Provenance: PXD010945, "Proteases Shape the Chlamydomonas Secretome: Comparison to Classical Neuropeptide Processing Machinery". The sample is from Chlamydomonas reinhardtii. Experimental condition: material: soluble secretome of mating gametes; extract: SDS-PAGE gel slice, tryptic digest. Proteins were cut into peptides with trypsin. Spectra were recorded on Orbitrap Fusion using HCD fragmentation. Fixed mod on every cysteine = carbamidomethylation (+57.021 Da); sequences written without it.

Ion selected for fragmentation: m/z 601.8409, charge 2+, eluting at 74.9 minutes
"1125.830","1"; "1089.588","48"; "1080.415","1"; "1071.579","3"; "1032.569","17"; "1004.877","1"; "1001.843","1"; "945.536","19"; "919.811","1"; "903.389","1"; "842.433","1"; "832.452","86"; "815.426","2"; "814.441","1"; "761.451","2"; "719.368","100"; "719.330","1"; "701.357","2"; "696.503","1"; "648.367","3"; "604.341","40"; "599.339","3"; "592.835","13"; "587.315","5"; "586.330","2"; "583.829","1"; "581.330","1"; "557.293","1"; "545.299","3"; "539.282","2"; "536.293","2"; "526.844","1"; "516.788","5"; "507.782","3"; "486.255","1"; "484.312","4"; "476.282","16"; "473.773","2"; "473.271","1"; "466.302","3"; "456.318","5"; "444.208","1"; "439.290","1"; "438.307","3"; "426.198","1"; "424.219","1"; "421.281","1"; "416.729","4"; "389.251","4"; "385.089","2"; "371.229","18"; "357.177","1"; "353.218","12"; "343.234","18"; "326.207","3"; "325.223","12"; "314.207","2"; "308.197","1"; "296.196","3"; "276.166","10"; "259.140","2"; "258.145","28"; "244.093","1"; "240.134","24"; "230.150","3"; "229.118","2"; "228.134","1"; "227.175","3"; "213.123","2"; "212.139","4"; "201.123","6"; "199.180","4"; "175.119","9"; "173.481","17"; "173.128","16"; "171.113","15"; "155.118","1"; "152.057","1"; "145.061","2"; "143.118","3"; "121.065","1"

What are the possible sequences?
{"IGSLLDQSITR": "99%"}

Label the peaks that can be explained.
y1 at 175.12; y2 at 276.17; y3 at 389.25; y4 at 476.28; y5 at 604.34; y6 at 719.37; y7 at 832.45; y7²⁺ at 416.73; y8 at 945.54; y8²⁺ at 473.27; y9 at 1032.57; y9²⁺ at 516.79; y10 at 1089.59; y10²⁺ at 545.30; b2 at 171.11; b3 at 258.15; b4 at 371.23; b5 at 484.31; b6 at 599.34; y2-NH3 at 259.14; y5-H2O at 586.33; y5-NH3 at 587.32; y6-H2O at 701.36; y7-NH3 at 815.43; y9-H2O²⁺ at 507.78; y10-H2O at 1071.58; y10-H2O²⁺ at 536.29; b3-H2O at 240.13; b4-H2O at 353.22; b5-H2O at 466.30; b6-H2O at 581.33; a2 at 143.12; a3 at 230.15; a4 at 343.23; a5 at 456.32; precursor-H2O²⁺ at 592.84; GS internal at 145.06; SL-CO internal at 173.13; LL-CO internal at 199.18; SL internal at 201.12; LL internal at 227.18; LD internal at 229.12; DQ internal at 244.09; SLL-H2O internal at 296.20; SLL internal at 314.21; LDQ internal at 357.18; LDQS internal at 444.21